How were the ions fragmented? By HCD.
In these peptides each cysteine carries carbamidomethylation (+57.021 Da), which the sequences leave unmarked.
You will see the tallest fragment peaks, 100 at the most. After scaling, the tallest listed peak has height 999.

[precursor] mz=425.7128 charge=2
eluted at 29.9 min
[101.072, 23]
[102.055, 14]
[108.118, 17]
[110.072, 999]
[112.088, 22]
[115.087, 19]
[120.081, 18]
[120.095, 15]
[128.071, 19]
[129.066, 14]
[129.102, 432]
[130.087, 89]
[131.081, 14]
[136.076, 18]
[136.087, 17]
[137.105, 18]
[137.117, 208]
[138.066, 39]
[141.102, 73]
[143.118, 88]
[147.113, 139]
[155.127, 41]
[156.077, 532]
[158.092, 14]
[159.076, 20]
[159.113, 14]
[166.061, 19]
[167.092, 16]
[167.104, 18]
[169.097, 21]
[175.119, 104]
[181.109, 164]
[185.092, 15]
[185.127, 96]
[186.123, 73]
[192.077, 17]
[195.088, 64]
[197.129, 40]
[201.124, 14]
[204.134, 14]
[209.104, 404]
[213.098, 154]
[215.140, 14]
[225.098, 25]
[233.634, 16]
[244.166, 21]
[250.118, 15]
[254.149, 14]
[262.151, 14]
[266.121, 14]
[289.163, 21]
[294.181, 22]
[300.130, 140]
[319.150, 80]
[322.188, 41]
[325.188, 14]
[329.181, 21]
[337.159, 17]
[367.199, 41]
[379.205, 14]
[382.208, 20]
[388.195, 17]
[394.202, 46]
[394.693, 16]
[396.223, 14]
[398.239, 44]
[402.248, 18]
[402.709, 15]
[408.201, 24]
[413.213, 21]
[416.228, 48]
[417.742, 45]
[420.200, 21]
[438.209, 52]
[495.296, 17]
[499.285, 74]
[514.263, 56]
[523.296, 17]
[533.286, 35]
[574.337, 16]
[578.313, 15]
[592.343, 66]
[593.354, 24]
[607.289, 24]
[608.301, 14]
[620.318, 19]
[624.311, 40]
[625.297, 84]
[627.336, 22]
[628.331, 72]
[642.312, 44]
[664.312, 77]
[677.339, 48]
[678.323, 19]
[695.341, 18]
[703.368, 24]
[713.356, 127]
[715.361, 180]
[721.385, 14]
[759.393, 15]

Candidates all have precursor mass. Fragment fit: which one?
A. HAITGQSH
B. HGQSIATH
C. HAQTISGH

C - HAQTISGH.

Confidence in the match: 99%
Interpreted peaks:
156.077	y1
213.098	y2
300.130	y3
413.213	y4
514.263	y5
642.312	y6
713.356	y7
209.104	b2
337.159	b3
438.209	b4
695.341	b7
138.066	y1-H2O
195.088	y2-H2O
624.311	y6-H2O
625.297	y6-NH3
319.150	b3-H2O
420.200	b4-H2O
533.286	b5-H2O
620.318	b6-H2O
677.339	b7-H2O
678.323	b7-NH3
181.109	a2
197.129	internal TI-H2O
201.124	internal IS
215.140	internal TI
101.072	immonium Q
110.072	immonium H